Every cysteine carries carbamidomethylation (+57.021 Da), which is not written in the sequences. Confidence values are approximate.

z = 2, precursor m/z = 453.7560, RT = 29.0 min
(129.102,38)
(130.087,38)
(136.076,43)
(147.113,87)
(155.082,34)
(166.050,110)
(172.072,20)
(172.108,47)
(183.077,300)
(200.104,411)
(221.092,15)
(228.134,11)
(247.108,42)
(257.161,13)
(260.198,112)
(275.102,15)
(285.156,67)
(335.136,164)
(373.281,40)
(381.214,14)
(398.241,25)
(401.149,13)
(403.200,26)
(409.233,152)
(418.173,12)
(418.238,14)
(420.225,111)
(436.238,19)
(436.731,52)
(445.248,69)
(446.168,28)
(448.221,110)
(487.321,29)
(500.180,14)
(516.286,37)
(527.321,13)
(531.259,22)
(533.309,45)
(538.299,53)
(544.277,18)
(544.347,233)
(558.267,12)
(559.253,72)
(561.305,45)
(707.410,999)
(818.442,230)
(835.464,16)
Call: AQYGNILK (99%)
Molecular formula: C41H67N11O12 | Calculated mass: 905.4971 Da | Precursor mass error: +0.4 ppm | Intensity explained: 77% | Cleavages seen: 7 of 7 | From protein: Nucleoporin NUP35 (NUP35, Q8NFH5)
Peaks accounted for: {"y6": 707.41, "b2": 200.10, "b2-NH3": 183.08, "y5": 544.35, "y7-NH3": 818.44, "internal YGN": 335.14, "y2": 260.20, "internal YGNI": 448.22, "y1": 147.11, "prec-NH3++": 445.25, "internal GNI": 285.16, "a2": 172.11, "imm(Y)": 136.08, "y3": 373.28, "y1-H2O": 129.10, "y1-NH3": 130.09, "y4": 487.32, "internal GNIL": 398.24, "internal GN": 172.07, "y7": 835.46, "internal YG": 221.09, "y7++": 418.24, "y5-NH3": 527.32, "internal NI": 228.13}

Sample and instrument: Material from Homo sapiens was analysed. Ion dissociation was performed by HCD.